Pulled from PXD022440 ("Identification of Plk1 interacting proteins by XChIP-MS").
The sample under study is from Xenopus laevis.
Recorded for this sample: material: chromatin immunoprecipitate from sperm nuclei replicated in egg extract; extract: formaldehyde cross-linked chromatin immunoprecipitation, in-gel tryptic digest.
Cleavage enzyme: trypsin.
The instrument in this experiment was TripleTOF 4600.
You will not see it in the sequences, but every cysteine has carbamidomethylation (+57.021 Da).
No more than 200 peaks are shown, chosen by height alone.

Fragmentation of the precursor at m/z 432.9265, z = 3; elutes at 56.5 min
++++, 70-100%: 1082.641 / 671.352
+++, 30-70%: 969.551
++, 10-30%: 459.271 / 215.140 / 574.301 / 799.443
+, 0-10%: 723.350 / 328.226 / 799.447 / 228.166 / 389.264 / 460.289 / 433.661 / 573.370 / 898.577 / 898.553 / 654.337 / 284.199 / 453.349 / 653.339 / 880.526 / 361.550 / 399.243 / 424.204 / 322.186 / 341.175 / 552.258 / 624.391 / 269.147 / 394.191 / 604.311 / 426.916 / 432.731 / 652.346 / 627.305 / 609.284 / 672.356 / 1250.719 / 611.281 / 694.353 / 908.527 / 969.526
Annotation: 459.271 (y4) | 574.301 (y5 +D) | 671.352 (y6 +P) | 799.443 (y7 +K) | 969.551 (y9 +AV) | 1082.641 (y10 +I) | 361.550 (y10+++) | 399.243 (y11+++ +L) | 215.140 (b2 +TL) | 328.226 (b3 +I) | 653.339 (y6-H2O) | 654.337 (y6-NH3) | 284.199 (int IAV) | 672.356 (y6 isotope)
Proposed sequence: TLIAVKPDGVQR, probability 0.99
Modified residues: none
Formula: C57H101N17O17
Error: +1.2 ppm
Matched intensity: 77%
Residues whose order the peaks leave open: A4-V5, G9-R12